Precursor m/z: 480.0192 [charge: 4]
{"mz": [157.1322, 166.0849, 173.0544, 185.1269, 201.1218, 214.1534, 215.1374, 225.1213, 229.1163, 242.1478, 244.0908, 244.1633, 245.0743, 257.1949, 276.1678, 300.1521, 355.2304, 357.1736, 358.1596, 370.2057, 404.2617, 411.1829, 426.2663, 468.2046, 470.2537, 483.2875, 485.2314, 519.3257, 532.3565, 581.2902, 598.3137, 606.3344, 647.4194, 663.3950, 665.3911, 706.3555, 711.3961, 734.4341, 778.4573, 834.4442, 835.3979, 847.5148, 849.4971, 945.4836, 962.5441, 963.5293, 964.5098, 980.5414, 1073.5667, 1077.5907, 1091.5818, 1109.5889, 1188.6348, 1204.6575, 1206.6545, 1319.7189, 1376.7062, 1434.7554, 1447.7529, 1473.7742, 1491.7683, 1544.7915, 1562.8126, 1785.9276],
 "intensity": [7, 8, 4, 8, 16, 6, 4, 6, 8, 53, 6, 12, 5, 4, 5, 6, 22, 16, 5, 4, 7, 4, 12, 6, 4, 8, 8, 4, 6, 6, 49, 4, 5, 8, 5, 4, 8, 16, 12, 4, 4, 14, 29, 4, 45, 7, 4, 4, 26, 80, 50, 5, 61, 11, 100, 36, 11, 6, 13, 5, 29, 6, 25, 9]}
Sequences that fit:
  IQIAGDLEDLAMKFKKP - firm
Modified residues: none
Formula: C87H145N21O25S
Calculated monoisotopic mass: 1916.0441 Da
Mass error: +1.9 ppm
Cleavages seen: 12 of 16
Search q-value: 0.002
Protein: Putative phospholipase B-like 1 (Y37D8A.2, Q9XWV2)
Location: 183-199
Precursor neutral mass: 1916.048 Da
Order not shown by the fragments: I1-Q2, D9-L10, F14-K15, K16-P17
Ion assignments: 244.1633: y2, 519.3257: y4, 647.4194: y5, 778.4573: y6, 849.4971: y7, 1077.5907: y9, 1206.6545: y10, 1319.7189: y11, 1434.7554: y12, 1491.7683: y13, 1562.8126: y14, 242.1478: b2, 355.2304: b3, 426.2663: b4, 483.2875: b5, 598.3137: b6, 711.3961: b7, 1188.6348: y10-H2O, 1473.7742: y13-H2O, 1544.7915: y14-H2O, 1785.9276: y16-H2O, 225.1213: b2-NH3, 581.2902: b6-NH3, 214.1534: a2, 157.1322: internal IA-CO, 173.0544: internal GD, 185.1269: internal IA, 201.1218: internal DL-CO, 229.1163: internal DL, 244.0908: internal AGD, 245.0743: internal ED, 257.1949: internal KK, 276.1678: internal KF, 300.1521: internal DLA, 357.1736: internal IAGD, 358.1596: internal DLE, 370.2057: internal QIAG, 404.2617: internal KFK, 532.3565: internal KFKK

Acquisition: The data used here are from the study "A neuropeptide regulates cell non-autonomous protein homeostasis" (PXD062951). Sample origin: Caenorhabditis elegans. Conditions of this sample: material: whole worms (adult hermaphrodites); time: day 2 of adulthood; medium: liquid culture with E. coli OP50; extract: methanol/water/acetic acid peptide extract, delipidated, size-excluded, C18 desalted. Measurement was carried out with no protease digestion. Recorded on Q Exactive.